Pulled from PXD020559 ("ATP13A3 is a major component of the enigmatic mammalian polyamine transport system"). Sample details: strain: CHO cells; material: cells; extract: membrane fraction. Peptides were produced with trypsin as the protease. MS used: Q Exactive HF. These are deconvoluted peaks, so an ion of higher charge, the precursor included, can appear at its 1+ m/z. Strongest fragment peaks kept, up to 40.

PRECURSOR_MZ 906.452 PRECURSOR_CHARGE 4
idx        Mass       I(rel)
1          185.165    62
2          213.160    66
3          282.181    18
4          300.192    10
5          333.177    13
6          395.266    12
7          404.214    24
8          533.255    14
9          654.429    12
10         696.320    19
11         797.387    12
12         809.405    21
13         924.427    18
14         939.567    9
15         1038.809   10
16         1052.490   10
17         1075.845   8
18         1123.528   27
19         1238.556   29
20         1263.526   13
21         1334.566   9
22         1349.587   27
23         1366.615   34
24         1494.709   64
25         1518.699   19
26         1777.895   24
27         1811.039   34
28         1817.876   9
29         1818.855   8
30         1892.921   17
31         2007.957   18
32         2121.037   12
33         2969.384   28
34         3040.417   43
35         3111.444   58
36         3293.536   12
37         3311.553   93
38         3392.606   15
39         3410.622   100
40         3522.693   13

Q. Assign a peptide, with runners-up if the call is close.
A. VLVSLAAGGRDEGNYLDDALVKQDAQDLYEAGEK
Match confidence: near certain, 99%

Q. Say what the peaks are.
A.
  185.165 a2
  213.160 b2
  282.181 internal LVS-H2O
  300.192 internal LVS
  333.177 y3
  404.214 y4
  533.255 y5
  696.320 y6
  797.387 y14^2
  809.405 y7
  924.427 y8
  1052.490 y9
  1123.528 y10
  1238.556 y11
  1349.587 y12-NH3
  1366.615 y12
  1494.709 y13
  1777.895 y16
  1892.921 y17
  2007.957 y18
  2121.037 y19
  2969.384 y27
  3040.417 y28
  3111.444 y29
  3293.536 y31-H2O
  3311.553 y31
  3392.606 y32-H2O
  3410.622 y32

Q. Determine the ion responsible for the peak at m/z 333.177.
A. The peak at m/z 333.177 is y3: the last 3 residues (GEK), charge 1+.

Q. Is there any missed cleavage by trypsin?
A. 2; cleavage was missed after R10 and K22.